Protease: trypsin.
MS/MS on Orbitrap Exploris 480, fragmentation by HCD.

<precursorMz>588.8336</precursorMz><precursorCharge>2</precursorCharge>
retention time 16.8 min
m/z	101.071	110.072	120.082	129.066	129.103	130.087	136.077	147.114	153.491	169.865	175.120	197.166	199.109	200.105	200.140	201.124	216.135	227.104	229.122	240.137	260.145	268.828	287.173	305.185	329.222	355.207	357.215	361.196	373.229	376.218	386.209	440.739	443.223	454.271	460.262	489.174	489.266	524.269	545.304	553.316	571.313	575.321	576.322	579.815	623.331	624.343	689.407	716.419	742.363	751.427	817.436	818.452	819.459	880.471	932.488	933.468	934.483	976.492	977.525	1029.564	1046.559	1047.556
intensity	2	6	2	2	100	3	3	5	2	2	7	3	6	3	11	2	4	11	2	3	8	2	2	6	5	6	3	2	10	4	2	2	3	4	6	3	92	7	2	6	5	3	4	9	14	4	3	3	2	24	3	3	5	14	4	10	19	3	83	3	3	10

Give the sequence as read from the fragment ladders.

Precursor at m/z 588.8336 and 2+, hence neutral mass 1175.653 Da.

y series read C-terminus first; origin at water plus a proton (19.018):
y1 175.120: +156.102 = R
y2 361.196: +186.076 = W
y3 524.269: +163.073 = Y
y4 623.331: +99.062 = V
y5 751.427: +128.096 = K
y6 880.471: +129.044 = E
y7 977.525: +97.054 = P
Subtract the last y ion from the whole peptide (MH+): 199.13 = maybe A + K; order not shown

Combined: <199.13>PEKVYWR. These steps give only the mass of each gap.

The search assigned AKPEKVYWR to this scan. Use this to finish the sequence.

199.13 = AK (calculated 199.132)
Whole peptide: calculated 1175.645 Da, measured 1175.653.

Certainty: 99%
Assigned peaks:
immonium Y: 136.077
y1: 175.120
PE-CO internal: 199.109
b2: 200.140
PE internal: 227.104
EKV internal: 357.215
y2: 361.196
y5^2: 376.218
y6^2: 440.739
PEKV internal: 454.271
y7^2: 489.266
y3: 524.269
y8^2: 553.316
y4: 623.331
y5: 751.427
y6: 880.471
y7: 977.525